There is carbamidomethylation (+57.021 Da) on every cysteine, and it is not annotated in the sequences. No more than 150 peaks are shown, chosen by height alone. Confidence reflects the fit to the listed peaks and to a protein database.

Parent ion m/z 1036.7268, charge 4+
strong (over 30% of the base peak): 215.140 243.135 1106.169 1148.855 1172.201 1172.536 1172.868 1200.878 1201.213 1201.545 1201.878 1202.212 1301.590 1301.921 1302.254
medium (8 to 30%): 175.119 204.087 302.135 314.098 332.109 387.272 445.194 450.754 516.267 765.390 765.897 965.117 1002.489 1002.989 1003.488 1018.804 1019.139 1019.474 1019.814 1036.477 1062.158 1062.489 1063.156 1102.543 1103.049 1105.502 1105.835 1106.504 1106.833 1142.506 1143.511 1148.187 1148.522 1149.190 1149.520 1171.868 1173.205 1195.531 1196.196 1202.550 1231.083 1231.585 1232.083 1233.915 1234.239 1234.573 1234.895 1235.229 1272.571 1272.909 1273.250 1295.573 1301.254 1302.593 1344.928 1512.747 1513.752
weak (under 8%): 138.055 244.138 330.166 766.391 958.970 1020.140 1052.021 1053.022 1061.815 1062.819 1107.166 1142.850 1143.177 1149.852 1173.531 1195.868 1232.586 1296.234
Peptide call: LESDVSAQMEYCRNPCTVSCNIPVVSGRECEEVIR - secure, 99%
Elemental formula: C168H275N51O61S5
Precursor error: +4.7 ppm
Cleavages seen: 17 of 34
Protein: Fibrinogen beta chain (FGB, F6PH38)
Residues: 216-250
Neutral mass: 4142.878 Da
Fragment assignments: 1201.213 = y30^3 13C, 1201.545 = y30^3 13C2, 1201.878 = y30^3 13C3, 1301.590 = y33^3 13C, 215.140 = a2, 1200.878 = y30^3, 243.135 = b2, 1302.254 = y33^3 13C3, 1172.201 = y29^3 13C, 1301.921 = y33^3 13C2, 1172.536 = y29^3 13C2, 1148.855 = y28^3 13C2, 1106.169 = y27^3 13C2, 1172.868 = y29^3 13C3, 175.119 = y1, 1002.489 = y17^2, 1105.835 = y27^3 13C, 1149.190 = y28^3 13C3, 1148.522 = y28^3 13C, 1106.504 = y27^3 13C3, 1019.139 = y25^3 13C, 1062.489 = y26^3 13C2, 445.194 = b4, 1301.254 = y33^3, 1171.868 = y29^3, 1002.989 = y17^2 13C, 1019.474 = y25^3 13C2, 765.897 = y13^2 13C, 1231.083 = y21^2, 1148.187 = y28^3, 1062.158 = y26^3 13C, 1105.502 = y27^3, 765.390 = y13^2, 1231.585 = y21^2 13C, 1019.814 = y25^3 13C3, 332.109 = internal ESD, 1018.804 = y25^3, 387.272 = y3, 1102.543 = y19^2, 1232.083 = y21^2 13C2, 302.135 = internal SDV, 1103.049 = y19^2 13C, 1512.747 = y13-NH3, 314.098 = internal ESD-H2O, 1513.752 = y13-NH3 13C, 1003.488 = y17^2 13C2, 330.166 = b3, 1052.021 = y18^2, 244.138 = b2 13C, 1062.819 = y26^3 13C3, 1232.586 = y21^2 13C3, 958.970 = y16^2, 1061.815 = y26^3

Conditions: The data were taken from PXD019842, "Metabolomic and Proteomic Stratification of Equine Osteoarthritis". This sample is of Equus caballus origin. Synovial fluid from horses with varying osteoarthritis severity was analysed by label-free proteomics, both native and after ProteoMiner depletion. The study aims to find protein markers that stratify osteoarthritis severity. Protein digestion was performed with trypsin. Run on Q Exactive.